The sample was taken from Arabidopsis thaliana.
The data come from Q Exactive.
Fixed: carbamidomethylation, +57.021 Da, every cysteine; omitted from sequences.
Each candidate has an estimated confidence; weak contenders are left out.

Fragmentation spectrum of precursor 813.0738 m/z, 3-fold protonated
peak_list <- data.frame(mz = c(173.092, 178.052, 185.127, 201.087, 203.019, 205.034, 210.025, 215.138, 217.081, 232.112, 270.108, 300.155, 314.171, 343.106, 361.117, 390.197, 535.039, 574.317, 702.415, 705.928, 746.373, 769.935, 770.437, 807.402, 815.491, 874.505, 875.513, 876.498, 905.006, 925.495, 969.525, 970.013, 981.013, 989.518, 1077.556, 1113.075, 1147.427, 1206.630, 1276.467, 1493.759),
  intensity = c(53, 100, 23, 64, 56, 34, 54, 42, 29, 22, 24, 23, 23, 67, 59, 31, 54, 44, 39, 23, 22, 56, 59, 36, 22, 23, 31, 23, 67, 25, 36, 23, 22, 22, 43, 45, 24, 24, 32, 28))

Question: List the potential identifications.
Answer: EACVQEVKTWDEFIKALNEK (99%)

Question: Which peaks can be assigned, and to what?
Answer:
ion	m/z
a(2)	173.092
b(2)	201.087
b(3)-H2O	343.106
b(3)	361.117
y(3)	390.197
y(5)	574.317
y(6)	702.415
y(18)^3	746.373
prec-NH3^3	807.402
y(7)	815.491
y(15)^2	925.495
y(16)-NH3^2	981.013
y(16)^2	989.518
y(10)	1206.630
y(12)	1493.759